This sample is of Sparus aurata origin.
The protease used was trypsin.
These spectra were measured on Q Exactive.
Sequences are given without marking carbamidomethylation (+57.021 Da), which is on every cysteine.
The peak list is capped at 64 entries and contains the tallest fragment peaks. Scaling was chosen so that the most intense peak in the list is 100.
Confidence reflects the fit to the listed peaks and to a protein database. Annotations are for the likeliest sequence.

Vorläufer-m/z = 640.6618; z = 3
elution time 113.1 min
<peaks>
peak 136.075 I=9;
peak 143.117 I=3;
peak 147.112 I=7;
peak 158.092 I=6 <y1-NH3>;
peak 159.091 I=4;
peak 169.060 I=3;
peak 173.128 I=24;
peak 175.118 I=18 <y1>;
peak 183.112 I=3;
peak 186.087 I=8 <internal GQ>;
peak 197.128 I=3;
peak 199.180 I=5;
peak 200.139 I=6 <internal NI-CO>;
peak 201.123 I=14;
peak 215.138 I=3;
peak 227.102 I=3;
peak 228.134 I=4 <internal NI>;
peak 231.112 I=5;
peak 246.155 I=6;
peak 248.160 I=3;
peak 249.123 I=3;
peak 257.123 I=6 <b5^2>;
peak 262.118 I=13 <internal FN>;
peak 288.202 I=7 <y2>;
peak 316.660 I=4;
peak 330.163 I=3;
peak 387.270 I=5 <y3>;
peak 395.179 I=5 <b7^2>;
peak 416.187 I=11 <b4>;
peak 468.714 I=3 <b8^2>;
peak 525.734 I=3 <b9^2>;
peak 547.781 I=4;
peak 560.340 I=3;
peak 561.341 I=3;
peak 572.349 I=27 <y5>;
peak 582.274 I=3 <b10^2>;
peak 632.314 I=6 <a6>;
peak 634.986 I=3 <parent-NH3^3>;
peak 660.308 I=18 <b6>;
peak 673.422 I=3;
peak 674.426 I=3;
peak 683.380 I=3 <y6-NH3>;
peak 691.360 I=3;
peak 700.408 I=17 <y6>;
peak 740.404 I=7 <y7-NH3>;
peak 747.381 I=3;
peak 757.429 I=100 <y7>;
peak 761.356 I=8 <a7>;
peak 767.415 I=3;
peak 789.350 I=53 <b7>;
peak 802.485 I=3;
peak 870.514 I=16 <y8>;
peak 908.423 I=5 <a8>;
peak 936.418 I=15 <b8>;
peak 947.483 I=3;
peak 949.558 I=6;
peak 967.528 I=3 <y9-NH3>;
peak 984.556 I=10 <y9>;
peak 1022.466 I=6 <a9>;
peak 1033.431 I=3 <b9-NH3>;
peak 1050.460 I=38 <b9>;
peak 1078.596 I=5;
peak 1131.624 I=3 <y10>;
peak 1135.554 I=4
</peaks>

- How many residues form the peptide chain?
  Residue count: 17.

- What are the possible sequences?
  DRGSPFEFNIGQGQVIR
Match probability: 99%
Runners-up: none in contention

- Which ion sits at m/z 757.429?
  The annotation at m/z 757.429 is y7, which stands for the last 7 residues (GQGQVIR), charge 1+.

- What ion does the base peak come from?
  At m/z 757.429 the ion is y7, which denotes the last 7 residues (GQGQVIR), charge 1+.